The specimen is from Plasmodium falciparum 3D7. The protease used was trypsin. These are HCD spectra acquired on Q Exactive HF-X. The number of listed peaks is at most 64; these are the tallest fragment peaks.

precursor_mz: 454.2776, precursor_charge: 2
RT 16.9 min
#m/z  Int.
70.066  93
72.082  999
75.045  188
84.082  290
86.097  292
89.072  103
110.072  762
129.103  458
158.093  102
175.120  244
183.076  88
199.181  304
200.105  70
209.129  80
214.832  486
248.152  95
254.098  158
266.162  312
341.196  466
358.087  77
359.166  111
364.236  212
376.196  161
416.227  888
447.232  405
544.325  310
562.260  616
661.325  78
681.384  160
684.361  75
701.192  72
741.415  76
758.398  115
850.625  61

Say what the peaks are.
{"175.120": "y1+ +R", "416.227": "y4+ +PSG", "544.325": "y5+ +K", "681.384": "y6+ +H", "341.196": "y6++", "364.236": "b3+ +LIH", "158.093": "y1-NH3+", "200.105": "y4-NH3++", "199.181": "a2+", "266.162": "int HK", "70.066": "immonium P", "84.082": "immonium K-NH3", "86.097": "immonium L/I", "110.072": "immonium H"}

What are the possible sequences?
LIHKPSGR
Confidence in the match: 95%

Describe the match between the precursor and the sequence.
Theory gives m/z 454.2772; the error is then +0.8 ppm.